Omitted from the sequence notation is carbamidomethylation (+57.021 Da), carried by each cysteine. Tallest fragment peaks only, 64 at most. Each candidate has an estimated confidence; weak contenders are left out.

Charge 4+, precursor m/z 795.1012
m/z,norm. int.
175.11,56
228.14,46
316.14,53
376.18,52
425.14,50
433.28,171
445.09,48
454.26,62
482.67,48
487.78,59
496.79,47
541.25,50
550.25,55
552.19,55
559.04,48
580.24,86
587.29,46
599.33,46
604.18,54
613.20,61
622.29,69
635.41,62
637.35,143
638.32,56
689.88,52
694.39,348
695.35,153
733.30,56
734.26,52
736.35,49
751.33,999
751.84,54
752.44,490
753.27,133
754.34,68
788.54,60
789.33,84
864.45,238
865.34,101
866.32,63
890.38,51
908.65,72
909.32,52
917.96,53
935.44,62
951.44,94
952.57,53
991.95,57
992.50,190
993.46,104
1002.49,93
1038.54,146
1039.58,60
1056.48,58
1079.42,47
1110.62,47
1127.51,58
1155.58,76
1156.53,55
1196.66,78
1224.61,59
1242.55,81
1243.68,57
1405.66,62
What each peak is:
175.11	y1
433.28	y5
496.79	b11²⁺
580.24	y6
587.29	b6
637.35	y7
638.32	y7 13C
694.39	y8
695.35	y8 13C
733.30	y9-H2O
751.33	y9
789.33	b17²⁺
864.45	y10
865.34	y10 13C
917.96	b21²⁺
935.44	b10
951.44	y11
952.57	y11 13C
992.50	b11
993.46	b11 13C
1038.54	y12
1039.58	y12 13C
1127.51	a12
1155.58	b12
1156.53	b12 13C
1196.66	y14
1224.61	b13-H2O
1242.55	b13 or b28²⁺
1405.66	b14
Likeliest peptide: VCGRGGGGSFGYSYGGGSGGGFSASSLGGGFGGGSR - confident, 99%
PTMs: only the fixed ones
Formula: C133H193N43O47S
Mass error: +0.1 ppm
Backbone bonds with an ion: 17 of 35
Species: Homo sapiens
Stretches of unproven order: V1-G6, G7-F10, S13-Y14, S18-G21, S23-A24, G32-S35

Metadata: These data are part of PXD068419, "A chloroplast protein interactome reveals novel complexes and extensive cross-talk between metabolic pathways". The biological source of the sample is Chlamydomonas reinhardtii. Cryo-ground cells, digitonin solubilization, anti-FLAG magnetic bead pull-down with 3xFLAG peptide elution, short SDS-PAGE, in-gel trypsin digestion; nanoLC C18 30-min gradient, Orbitrap Fusion Lumos DDA positive mode, HCD ion-trap MS2. Conditions of this sample: material: cells; genotype: expressing Venus-3xFLAG-tagged chloroplast protein; treatment: anti-FLAG affinity purification; medium: TP medium, air bubbling, 150 umol photons m-2 s-1 light; extract: FLAG pull-down eluate, in-gel tryptic digest. The proteins were cleaved with trypsin. Spectra were acquired on Orbitrap Fusion Lumos. Expect fragment mass errors of up to 0.5 m/z.